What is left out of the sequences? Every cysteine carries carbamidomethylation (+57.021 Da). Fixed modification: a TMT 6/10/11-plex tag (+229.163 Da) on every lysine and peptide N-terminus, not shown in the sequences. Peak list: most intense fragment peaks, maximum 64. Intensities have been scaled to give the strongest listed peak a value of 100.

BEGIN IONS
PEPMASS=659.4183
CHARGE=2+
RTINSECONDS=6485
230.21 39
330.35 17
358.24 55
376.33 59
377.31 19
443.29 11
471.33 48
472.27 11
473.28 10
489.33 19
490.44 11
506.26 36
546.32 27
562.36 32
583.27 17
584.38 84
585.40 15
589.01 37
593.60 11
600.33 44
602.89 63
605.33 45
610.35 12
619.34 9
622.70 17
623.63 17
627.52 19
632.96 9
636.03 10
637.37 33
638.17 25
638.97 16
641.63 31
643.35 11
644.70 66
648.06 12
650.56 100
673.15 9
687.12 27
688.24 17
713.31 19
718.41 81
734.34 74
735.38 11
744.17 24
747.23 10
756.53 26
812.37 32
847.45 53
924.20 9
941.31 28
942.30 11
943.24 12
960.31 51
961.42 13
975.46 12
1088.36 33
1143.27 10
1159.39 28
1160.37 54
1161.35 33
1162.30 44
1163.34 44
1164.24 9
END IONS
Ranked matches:
1. QLLATWK | high
Modifications: only the fixed ones | Molecular formula: C57[13C]8H106N12[15N]2O14 | Precursor error: -0.1 ppm | Share of listed intensity explained: 35% | Cleavages seen: 5 of 6 | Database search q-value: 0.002 | Species: Homo sapiens | Order taken from the database: A4-T5
Fragment matches:
- a_1, 330.35
- b_1, 358.24
- y_1, 376.33
- y_1 iso1, 377.31
- a_2, 443.29
- b_2, 471.33
- b_2 iso1, 472.27
- y_2, 562.36
- b_3, 584.38
- b_3 iso1, 585.40
- b_4-H2O, 637.37
- parent-H2O²⁺, 650.56
- y_4, 734.34
- y_4 iso1, 735.38
- b_5, 756.53
- y_5, 847.45

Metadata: The sample was obtained from Homo sapiens. Sample details: run type: fraction series; material: hiPSC-derived pancreatic endocrine cells and adult pancreatic islets (mixed in TMT pool); extract: basic pH reversed-phase peptide fraction. Protein cleavage by trypsin. Peptides were fragmented with CID and the spectra were recorded on Orbitrap Fusion. Fragment tolerance: 0.5 m/z.